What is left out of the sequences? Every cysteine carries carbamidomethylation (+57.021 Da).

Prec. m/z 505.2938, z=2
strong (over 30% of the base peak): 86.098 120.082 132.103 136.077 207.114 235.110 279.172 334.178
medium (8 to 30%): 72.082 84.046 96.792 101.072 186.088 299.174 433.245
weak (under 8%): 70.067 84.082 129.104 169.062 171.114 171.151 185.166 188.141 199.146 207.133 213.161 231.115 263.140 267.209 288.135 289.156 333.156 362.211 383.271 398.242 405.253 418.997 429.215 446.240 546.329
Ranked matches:
* AYVVLGQFL 99%
Modifications: none
Precursor error: +8.5 ppm
Explained intensity: 90%
From protein: Barrier-to-autointegration factor (Banf1, O54962)
Precursor neutral mass: 1008.573 Da
Peptide ends: one end was not made by the enzyme
Peak identities: 72.08 imm. V, 84.05 imm. Q-NH3, 86.10 imm. L/I, 101.07 imm. Q, 120.08 imm. F, 132.10 y1, 136.08 imm. Y, 171.11 int(LG), 171.15 int(VV-CO), 185.17 int(VL-CO), 186.09 int(GQ), 199.15 int(VV), 207.11 a2, 213.16 int(VL), 235.11 b2, 263.14 int(YV), 279.17 y2, 299.17 int(LGQ), 333.16 int(GQF), 334.18 b3, 362.21 int(YVV), 398.24 int(VLGQ), 405.25 a4, 433.25 b4, 446.24 y4-H2O, 546.33 b5

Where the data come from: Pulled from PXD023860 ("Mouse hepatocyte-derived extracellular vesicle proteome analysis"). Origin (species): Mus musculus. The sample: strain: AML12; material: extracellular vesicles from hepatocyte conditioned medium; genotype: wild type; medium: serum-free medium; time: 48 h conditioning; extract: ultracentrifugation EV pellet. For digestion, trypsin was used. Measured on Q Exactive.